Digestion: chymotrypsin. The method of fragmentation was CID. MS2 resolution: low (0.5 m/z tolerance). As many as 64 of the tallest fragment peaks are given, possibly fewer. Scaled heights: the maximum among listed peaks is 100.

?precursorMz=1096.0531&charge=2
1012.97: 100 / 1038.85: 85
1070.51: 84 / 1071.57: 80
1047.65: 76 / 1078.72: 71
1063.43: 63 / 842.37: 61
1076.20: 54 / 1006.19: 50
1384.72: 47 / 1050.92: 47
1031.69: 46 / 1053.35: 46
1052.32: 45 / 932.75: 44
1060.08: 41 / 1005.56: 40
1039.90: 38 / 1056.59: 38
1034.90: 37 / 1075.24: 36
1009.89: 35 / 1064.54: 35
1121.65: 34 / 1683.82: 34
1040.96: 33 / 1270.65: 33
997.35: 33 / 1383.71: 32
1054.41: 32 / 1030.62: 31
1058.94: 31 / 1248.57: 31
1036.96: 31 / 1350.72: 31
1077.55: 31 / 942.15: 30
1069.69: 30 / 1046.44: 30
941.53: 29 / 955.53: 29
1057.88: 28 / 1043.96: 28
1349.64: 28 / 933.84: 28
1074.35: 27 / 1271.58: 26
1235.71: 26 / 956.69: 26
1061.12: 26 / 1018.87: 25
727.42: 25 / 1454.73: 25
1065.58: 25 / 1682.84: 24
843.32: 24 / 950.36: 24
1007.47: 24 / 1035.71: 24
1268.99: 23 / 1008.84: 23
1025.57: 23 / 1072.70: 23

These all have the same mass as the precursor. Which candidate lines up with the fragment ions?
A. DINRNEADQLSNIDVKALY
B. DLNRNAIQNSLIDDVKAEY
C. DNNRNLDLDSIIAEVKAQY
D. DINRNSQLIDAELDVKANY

(C)

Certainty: firm
Assignments: 727.42 -> b6, 842.37 -> b7, 843.32 -> b7+i, 941.53 -> b17^2, 955.53 -> b8, 1034.90 -> y9, 1035.71 -> y9+i, 1038.85 -> y18^2, 1070.51 -> b9, 1121.65 -> y10, 1270.65 -> b11, 1271.58 -> b11+i, 1349.64 -> y12, 1383.71 -> b12, 1454.73 -> b13, 1682.84 -> b15